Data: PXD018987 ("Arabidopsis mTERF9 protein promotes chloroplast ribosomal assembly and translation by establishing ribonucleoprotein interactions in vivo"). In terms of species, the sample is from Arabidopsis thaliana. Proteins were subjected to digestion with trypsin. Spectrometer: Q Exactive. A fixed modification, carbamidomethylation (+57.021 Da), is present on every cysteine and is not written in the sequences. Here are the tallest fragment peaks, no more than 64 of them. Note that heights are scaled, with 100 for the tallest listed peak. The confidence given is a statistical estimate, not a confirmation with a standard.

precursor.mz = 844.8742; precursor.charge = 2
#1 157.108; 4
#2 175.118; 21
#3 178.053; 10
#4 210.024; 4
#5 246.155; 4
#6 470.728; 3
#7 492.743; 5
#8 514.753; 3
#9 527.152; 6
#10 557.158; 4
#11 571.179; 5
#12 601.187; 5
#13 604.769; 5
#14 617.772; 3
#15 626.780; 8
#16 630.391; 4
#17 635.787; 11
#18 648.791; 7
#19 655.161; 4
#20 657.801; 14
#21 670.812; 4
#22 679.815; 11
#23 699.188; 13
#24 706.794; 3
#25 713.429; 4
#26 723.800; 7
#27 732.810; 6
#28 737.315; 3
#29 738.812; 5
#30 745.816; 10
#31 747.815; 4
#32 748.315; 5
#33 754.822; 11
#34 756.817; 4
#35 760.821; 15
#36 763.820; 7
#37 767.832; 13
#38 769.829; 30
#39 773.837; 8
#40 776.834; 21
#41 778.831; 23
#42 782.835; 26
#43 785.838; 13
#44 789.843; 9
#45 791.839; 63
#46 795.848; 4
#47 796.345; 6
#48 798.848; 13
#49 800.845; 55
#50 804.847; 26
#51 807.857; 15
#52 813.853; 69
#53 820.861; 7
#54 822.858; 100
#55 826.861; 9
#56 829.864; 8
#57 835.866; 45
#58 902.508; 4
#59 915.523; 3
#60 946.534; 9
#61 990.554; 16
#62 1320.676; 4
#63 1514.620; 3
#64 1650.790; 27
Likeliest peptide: TNDSAGDGTTTASILAR and a calcium ion in place of two protons (+37.947 Da), position not fixed by the fragments, 40% or something unlisted, 60%
Ion assignments: 175.118 -> y1 | 246.155 -> y2 | 630.391 -> y6 | 990.554 -> y10 | 1320.676 -> y14 | 699.188 -> b7 | 1514.620 -> b16 | 157.108 -> y1-H2O | 713.429 -> y7-H2O | 915.523 -> y9-H2O | 785.838 -> y16-NH3^2+ | 835.866 -> p-H2O^2+